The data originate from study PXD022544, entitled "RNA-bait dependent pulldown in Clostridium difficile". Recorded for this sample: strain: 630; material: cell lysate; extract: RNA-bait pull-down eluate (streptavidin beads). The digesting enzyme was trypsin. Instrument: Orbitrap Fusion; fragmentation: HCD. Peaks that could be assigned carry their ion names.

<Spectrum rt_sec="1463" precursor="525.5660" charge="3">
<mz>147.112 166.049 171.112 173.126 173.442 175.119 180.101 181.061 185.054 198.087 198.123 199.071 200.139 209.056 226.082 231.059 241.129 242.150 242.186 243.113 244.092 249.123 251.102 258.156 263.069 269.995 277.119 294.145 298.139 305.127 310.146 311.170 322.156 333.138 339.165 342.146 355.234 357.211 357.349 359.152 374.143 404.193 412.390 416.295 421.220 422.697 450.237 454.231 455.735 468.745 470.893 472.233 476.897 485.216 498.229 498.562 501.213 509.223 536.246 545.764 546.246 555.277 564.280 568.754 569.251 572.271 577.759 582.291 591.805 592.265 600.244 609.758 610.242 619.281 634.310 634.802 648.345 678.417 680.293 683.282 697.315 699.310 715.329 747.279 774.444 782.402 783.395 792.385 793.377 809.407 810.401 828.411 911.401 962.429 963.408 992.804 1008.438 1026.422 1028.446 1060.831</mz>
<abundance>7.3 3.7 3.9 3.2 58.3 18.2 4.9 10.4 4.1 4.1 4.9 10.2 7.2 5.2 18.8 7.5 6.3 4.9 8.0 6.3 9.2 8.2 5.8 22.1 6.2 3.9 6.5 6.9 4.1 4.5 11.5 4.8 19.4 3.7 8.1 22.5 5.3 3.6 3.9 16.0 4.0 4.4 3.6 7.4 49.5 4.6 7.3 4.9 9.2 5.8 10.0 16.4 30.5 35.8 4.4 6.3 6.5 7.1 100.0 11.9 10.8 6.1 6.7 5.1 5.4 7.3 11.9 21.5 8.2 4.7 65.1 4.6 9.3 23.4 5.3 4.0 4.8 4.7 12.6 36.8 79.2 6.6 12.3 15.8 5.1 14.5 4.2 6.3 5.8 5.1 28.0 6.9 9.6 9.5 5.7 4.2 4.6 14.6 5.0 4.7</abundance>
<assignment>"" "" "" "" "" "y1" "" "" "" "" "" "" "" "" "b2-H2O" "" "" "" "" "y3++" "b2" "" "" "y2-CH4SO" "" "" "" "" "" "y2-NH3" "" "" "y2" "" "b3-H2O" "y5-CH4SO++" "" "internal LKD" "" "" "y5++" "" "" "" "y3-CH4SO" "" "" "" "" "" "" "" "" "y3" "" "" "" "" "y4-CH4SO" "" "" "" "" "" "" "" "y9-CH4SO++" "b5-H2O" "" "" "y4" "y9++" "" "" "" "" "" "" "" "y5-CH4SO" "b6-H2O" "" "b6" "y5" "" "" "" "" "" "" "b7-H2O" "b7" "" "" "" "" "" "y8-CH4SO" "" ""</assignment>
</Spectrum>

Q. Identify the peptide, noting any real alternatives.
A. ENLKDDLM[+15.9949]DYM[+15.9949]R
Match probability: 99%
Other candidates: none

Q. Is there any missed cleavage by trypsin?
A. 1 (after K4).

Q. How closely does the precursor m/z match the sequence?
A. Expected m/z 525.5657; deviation +0.6 ppm.